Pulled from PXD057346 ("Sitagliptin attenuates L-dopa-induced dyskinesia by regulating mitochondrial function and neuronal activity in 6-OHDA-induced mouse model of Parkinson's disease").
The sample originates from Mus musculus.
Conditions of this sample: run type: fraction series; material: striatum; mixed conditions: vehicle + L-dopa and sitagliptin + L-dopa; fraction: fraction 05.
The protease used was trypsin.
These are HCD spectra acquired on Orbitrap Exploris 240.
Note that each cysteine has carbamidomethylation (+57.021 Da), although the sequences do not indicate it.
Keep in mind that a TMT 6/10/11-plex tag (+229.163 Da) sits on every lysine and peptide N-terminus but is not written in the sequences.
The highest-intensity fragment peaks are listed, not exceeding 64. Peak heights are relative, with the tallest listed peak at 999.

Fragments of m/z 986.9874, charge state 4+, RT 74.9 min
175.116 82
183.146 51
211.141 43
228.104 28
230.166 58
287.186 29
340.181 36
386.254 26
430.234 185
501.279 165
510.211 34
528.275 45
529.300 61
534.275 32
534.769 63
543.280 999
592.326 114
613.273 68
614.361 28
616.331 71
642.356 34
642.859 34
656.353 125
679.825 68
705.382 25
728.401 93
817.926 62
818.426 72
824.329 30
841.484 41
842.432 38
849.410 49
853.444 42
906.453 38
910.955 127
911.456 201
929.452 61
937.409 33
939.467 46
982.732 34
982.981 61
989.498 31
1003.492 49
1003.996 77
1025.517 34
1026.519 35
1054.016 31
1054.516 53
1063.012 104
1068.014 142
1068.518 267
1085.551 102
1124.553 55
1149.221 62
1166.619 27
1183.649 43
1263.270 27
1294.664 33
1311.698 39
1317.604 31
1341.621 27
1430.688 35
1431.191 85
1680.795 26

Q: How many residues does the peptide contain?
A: Length: 35 residues.

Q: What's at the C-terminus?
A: Arginine, written R.

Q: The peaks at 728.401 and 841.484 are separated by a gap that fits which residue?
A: The step is 113.083; leucine or isoleucine (L/I) has residue mass 113.084 and matches it.

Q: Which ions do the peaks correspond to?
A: 175.12: y1; 529.30: y5; 616.33: y6; 430.23: y8²⁺; 1085.55: y10; 543.28: y10²⁺; 679.83: y13²⁺; 849.41: y16²⁺; 1063.01: y20²⁺; 1317.60: y25²⁺; 287.19: b1; 386.25: b2; 501.28: b3; 614.36: b4; 728.40: b5; 841.48: b6; 1183.65: b9; 592.33: b9²⁺; 1311.70: b10; 656.35: b10²⁺; 817.93: b13²⁺; 853.44: b14²⁺; 910.96: b15²⁺; 939.47: b16²⁺; 1003.49: b17²⁺; 1068.01: b18²⁺; 1124.55: b19²⁺; 1430.69: b25²⁺; 842.43: y8-NH3; 1068.52: y10-NH3; 534.28: y10-H2O²⁺; 534.77: y10-NH3²⁺; 1341.62: y13-NH3; 1680.80: y16-NH3; 1054.02: y20-H2O²⁺; 1166.62: b9-NH3; 1294.66: b10-NH3; 982.73: prec-NH3⁴⁺; 183.15: internal LP-CO; 211.14: internal LP; 340.18: internal ELP; 510.21: internal PPEAD; 613.27: internal PLEASD; 230.17: cleaved tag; 818.43: b13²⁺ M+1; 911.46: b15²⁺ M+1; 982.98: prec-NH3⁴⁺ M+1; 1004.00: b17²⁺ M+1; 1054.52: y20-H2O²⁺ M+1; 1431.19: b25²⁺ M+1

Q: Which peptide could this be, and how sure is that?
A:
1. GVDLNLARDQPPEADGQELPLEASDPESRSPLSGR (99%)

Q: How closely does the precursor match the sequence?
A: That is an error of -12.9 ppm, since the calculated m/z is 987.0001.